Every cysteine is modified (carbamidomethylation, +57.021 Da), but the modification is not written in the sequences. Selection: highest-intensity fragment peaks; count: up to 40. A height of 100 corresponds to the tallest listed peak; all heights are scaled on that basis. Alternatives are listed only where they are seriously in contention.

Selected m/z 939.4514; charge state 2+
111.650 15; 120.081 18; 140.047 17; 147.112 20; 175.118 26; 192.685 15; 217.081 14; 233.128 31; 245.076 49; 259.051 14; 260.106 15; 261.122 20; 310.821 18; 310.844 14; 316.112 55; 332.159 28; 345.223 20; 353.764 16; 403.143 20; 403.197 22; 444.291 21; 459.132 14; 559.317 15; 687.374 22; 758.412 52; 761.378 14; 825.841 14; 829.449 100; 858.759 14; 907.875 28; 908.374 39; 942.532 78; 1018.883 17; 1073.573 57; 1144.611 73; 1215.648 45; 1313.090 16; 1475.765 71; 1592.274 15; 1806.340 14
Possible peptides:
1. DEASPYAAMLAAQDVAVR (confidence 0.90)
Calculated mass: 1876.8989 Da; Mass error: -5.7 ppm; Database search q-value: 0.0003; Residues whose order the peaks leave open: D1-E2, P5-Y6, A16-V17
Fragment ions:
y8 829.45
y9 942.53
y11 1144.61
y14 1475.77
y10 1073.57
b3 316.11
y7 758.41
b2 245.08
y12 1215.65
internal PY-CO 233.13
internal PYA 332.16
y1 175.12
internal PYAA 403.20
y6 687.37
y4 444.29
y3 345.22
internal PY 261.12
b4 403.14
y5 559.32
a2 217.08

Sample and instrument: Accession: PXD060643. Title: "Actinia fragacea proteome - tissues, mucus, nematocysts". In terms of species, the sample is from Actinia fragacea. Experimental condition: material: nematocysts; extract: SDT buffer protein extract, trypsin digest. Proteolysis was carried out with trypsin. Tandem mass spectra were obtained on Q Exactive HF.